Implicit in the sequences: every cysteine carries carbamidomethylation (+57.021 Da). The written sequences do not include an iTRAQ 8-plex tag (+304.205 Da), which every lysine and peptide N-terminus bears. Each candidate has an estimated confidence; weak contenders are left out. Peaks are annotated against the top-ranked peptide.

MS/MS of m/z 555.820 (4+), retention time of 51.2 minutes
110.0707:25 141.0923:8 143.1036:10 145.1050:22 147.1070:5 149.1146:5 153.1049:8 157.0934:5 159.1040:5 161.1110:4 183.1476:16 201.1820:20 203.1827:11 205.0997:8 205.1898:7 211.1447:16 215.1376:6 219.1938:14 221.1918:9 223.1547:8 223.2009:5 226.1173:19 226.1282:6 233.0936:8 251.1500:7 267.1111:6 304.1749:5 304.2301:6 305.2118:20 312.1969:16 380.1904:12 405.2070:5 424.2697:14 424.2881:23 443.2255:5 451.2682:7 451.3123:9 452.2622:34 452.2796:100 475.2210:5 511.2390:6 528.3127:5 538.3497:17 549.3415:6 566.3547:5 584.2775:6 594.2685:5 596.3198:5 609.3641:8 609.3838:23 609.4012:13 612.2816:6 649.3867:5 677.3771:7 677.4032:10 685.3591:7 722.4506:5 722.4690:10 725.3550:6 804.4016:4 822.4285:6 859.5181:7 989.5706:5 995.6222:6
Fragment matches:
mz,ion
110.0707,immonium H
305.2118,whole tag
380.1904,internal LEH
424.2881,a1
451.3123,y1
452.2796,b1
475.2210,internal TMLE
538.3497,y2
549.3415,b2
609.3838,y3
649.3867,a3
677.4032,b3
685.3591,internal PLTMLE
722.4690,y4
859.5181,y5
Proposed peptides:
1. FPQPLTMLEHLASK | 99%
Formula: C88[13C]14H166N24[15N]2O26S
Calculated mass: 2219.2598 Da
Intensity explained: 39%
Backbone bonds with an ion: 8 of 13
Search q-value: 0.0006
Protein: Glucosidase II alpha subunit (GANAB, A0ABI8ARR4)
Taxon: Felis catus
Neutral mass: 2219.251 Da
Stretches of unproven order: P4-E9

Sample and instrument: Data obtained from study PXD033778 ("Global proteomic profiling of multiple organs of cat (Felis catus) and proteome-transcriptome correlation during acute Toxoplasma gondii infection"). The sample analysed here came from Felis catus. Sample conditions: time: 7 days post-infection. The peptides result from digestion with trypsin. Instrument = TripleTOF 5600.